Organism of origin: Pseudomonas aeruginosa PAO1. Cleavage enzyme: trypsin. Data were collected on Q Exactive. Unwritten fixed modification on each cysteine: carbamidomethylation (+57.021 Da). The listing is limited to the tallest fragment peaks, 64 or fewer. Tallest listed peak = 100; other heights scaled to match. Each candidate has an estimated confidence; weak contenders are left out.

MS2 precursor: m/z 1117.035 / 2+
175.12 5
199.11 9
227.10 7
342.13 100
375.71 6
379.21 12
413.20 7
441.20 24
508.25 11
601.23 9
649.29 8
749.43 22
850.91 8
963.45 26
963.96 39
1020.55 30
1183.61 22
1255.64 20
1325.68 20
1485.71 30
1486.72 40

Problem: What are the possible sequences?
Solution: {"[-17.0265]-QPVPEDVCAAYGVDKLEFGR": "high"}

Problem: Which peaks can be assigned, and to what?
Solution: 342.13 = internal PED, 1486.72 = y13 M+1, 963.96 = y17++ M+1, 1485.71 = y13, 1020.55 = y9, 963.45 = y17++, 441.20 = internal VPED, 749.43 = y6, 1183.61 = y10, 1325.68 = y12, 379.21 = y3, 508.25 = y4, 199.11 = internal PE-CO, 649.29 = b6, 227.10 = internal PE, 175.12 = y1

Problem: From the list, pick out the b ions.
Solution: b6.